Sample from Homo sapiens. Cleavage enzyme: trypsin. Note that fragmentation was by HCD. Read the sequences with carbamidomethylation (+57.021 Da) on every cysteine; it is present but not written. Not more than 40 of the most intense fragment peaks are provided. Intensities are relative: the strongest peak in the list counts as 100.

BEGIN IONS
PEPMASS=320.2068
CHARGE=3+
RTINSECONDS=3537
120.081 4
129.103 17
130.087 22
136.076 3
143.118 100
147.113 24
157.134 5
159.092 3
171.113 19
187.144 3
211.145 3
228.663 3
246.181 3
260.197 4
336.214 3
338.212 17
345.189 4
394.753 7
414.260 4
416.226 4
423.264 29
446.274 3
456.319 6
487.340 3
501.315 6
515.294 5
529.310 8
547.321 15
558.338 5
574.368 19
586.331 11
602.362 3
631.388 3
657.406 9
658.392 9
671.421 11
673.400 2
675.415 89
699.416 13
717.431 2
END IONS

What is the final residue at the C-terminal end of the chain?
Lysine, written K.

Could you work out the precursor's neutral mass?
The neutral mass is 957.599 Da, from (m/z − 1.00728) × 3.

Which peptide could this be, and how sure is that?
1) IGITSRAIK (firm)

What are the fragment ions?
147.113 [y1]; 260.197 [y2]; 487.340 [y4]; 574.368 [y5]; 675.415 [y6]; 338.212 [y6^2+]; 394.753 [y7^2+]; 423.264 [y8^2+]; 171.113 [b2]; 699.416 [b7]; 129.103 [y1-H2O]; 130.087 [y1-NH3]; 657.406 [y6-H2O]; 658.392 [y6-NH3]; 414.260 [y8-H2O^2+]; 143.118 [a2]; 671.421 [a7]; 345.189 [internal-TSR]; 416.226 [internal-TSRA]

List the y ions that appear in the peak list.
y1, y2, y4, y5, y6, y7 and y8.

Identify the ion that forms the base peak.
The signal at m/z 143.118 is annotated a2: the first 2 residues (IG), charge 1+, minus CO.

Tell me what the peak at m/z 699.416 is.
At m/z 699.416: b7, corresponding to the first 7 residues (IGITSRA), charge 1+.